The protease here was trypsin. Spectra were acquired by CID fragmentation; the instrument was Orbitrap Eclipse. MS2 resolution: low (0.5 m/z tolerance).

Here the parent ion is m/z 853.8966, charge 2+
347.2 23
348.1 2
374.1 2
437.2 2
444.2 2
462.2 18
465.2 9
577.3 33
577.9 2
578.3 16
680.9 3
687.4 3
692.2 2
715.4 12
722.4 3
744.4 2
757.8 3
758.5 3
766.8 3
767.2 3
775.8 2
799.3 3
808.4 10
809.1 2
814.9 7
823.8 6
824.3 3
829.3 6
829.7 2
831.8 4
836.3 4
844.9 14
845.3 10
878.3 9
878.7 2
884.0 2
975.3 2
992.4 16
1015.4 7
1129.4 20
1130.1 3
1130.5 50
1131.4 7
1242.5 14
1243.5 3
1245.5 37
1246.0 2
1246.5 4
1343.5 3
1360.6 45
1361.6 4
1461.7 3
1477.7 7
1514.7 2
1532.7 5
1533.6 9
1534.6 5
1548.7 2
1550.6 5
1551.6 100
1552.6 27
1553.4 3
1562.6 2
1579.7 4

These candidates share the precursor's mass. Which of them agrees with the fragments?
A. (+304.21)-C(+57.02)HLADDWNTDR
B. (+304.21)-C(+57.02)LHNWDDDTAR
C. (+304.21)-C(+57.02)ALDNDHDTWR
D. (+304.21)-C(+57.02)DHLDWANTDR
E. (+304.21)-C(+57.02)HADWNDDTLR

The answer is (+304.21)-C(+57.02)LHNWDDDTAR, option B.

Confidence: near certain
Fragment assignments:
1130.5 → b6+
1360.6 → b8+
1245.5 → b7+
577.3 → y5+
347.2 → y3+
1129.4 → y9+
462.2 → y4+
992.4 → y8+
578.3 → b2+
844.9 → prec-H2O++
1242.5 → y10+
715.4 → b3+
878.3 → y7+
465.2 → b1+
1131.4 → b6+ 13C
1015.4 → b5+
829.3 → b4+
1532.7 → b10+
1361.6 → b8+ 13C
687.4 → a3+
1461.7 → b9+
1243.5 → y10+ 13C
1343.5 → b8-NH3+
444.2 → y4-H2O+
437.2 → a1+
692.2 → y6+
1514.7 → b10-H2O+
975.3 → y8-NH3+